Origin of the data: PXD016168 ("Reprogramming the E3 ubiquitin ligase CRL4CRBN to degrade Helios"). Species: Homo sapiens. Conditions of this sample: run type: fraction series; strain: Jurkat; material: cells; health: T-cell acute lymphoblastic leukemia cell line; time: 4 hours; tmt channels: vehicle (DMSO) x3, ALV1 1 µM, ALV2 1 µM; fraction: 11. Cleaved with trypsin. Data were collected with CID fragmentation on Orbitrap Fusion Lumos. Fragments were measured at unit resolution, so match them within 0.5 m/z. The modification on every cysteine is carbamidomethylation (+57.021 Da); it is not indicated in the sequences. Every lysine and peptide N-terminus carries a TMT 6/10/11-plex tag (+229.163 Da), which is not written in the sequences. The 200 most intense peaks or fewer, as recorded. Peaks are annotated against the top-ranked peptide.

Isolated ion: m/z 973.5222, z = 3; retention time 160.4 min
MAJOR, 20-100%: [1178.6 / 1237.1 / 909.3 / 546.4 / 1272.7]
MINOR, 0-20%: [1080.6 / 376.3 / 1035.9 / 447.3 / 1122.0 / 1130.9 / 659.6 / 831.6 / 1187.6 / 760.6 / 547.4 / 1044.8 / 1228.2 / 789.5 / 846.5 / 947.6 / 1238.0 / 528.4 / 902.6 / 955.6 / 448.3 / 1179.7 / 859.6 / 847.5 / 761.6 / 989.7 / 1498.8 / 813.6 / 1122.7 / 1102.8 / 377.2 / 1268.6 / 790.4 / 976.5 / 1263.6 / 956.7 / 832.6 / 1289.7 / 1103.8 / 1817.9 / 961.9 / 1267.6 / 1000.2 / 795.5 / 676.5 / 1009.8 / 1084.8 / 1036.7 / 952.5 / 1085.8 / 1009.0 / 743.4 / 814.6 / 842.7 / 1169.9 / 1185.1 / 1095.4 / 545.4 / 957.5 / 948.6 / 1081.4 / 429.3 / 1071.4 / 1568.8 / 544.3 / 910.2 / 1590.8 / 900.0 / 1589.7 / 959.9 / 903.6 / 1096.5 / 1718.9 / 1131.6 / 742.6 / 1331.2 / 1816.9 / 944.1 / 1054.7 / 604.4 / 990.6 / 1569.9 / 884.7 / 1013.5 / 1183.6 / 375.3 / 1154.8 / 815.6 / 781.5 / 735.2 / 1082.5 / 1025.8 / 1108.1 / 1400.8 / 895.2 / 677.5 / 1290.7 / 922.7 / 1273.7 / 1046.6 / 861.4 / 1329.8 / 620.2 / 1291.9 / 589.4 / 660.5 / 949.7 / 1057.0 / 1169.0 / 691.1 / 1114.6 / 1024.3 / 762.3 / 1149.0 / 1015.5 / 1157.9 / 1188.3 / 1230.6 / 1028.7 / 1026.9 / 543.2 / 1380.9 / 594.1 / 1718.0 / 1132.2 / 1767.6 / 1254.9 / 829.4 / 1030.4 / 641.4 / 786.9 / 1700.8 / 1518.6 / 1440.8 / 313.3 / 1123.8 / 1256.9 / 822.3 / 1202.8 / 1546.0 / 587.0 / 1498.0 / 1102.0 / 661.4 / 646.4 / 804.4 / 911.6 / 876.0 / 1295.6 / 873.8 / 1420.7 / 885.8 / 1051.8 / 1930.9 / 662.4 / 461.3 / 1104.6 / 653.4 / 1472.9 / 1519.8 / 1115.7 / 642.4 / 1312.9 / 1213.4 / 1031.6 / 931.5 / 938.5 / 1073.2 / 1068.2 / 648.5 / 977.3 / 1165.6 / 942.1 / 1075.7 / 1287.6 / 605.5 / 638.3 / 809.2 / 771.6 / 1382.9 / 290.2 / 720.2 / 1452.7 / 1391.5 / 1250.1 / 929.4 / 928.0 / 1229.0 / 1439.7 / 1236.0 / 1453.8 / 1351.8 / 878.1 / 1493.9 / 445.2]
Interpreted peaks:
376.3 y1 +K
447.3 y2 +A
546.4 y3 +V
659.6 y4 +I
760.6 y5 +T
831.6 y6 +A
902.6 y7 +A
989.7 y8 +S
1102.8 y9 +L
789.5 b5
846.5 b6 +G
859.6 b14²⁺
909.3 b15²⁺ +V
1044.8 b18²⁺ +LSA
1130.9 b20²⁺ +AT
528.4 y3-H2O
813.6 y6-H2O
947.6 a7
1035.9 b18-H2O²⁺ or b18-NH3²⁺
1122.0 y20²⁺ or b20-H2O²⁺
377.2 y1 isotope
448.3 y2 isotope
547.4 y3 isotope
660.5 y4 isotope
761.6 y5 isotope
790.4 b5 isotope
814.6 y6-H2O isotope
832.6 y6 isotope
847.5 b6 isotope
903.6 y7 isotope
990.6 y8 isotope
1103.8 y9 isotope
Call: ACQSLGEPGCTQAQVLSAATIVAK
How sure: firm, 99%
Molecular formula: C118[13C]8H214N32[15N]2O40S2
Precursor error: +1.4 ppm
Matched intensity: 36%
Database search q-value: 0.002
From protein: Talin-1 (TLN1, Q9Y490)
Residues: 1477-1500
Species: Homo sapiens
Observed mass: 2917.545 Da
Termini: one end was not made by the enzyme